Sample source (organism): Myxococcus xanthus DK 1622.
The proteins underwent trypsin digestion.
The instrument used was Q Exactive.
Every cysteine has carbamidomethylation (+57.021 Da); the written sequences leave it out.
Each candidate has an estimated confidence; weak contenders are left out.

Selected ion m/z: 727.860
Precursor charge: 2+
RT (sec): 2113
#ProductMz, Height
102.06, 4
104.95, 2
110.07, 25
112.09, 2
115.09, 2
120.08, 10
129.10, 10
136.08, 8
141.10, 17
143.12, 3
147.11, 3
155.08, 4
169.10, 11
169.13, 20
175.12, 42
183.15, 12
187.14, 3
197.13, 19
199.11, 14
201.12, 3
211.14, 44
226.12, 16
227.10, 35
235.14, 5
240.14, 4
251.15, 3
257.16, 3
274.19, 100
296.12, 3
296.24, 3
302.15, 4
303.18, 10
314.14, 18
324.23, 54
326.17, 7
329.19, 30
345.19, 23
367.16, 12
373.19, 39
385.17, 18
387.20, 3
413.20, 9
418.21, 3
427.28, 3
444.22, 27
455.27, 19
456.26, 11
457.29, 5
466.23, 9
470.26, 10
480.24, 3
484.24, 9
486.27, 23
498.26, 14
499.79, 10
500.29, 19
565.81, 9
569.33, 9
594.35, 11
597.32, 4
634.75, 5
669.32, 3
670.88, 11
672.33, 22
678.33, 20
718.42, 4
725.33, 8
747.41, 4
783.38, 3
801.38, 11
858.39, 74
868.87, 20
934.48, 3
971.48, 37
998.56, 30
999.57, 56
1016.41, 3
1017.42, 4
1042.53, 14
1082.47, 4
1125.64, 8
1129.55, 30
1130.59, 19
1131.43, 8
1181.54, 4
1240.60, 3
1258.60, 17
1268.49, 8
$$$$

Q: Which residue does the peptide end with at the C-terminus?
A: Arginine (R).

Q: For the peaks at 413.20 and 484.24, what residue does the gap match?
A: The peaks are 71.04 apart, matching alanine (A) with residue mass 71.04.

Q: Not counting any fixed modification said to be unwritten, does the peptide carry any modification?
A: No, nothing to report.

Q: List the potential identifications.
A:
1. VPESALGEGEPDVR (secure)

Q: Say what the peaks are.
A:
imm. E: 102.06
imm. R-NH3: 112.09
a2: 169.13
y1: 175.12
b2: 197.13
y2-NH3: 257.16
y2: 274.19
internal PES-H2O: 296.12
internal PES: 314.14
b3: 326.17
internal PESA: 385.17
b4: 413.20
b5-H2O: 466.23
b5: 484.24
y4: 486.27
internal PESAL: 498.26
a6: 569.33
b6: 597.32
y13-H2O^2: 669.32
y6: 672.33
y13^2: 678.33
b8: 783.38
y7: 801.38
y8: 858.39
y9: 971.48
y10: 1042.53
y11: 1129.55
b12: 1181.54
y12-H2O: 1240.60
y12: 1258.60

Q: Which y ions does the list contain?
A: y1, y2, y4, y6, y7, y8, y9, y10, y11, y12 and y13.

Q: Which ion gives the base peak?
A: Assignment for m/z 274.19: y2, i.e. the last 2 residues (VR), charge 1+.

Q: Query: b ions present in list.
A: b2, b3, b4, b5, b6, b8 and b12.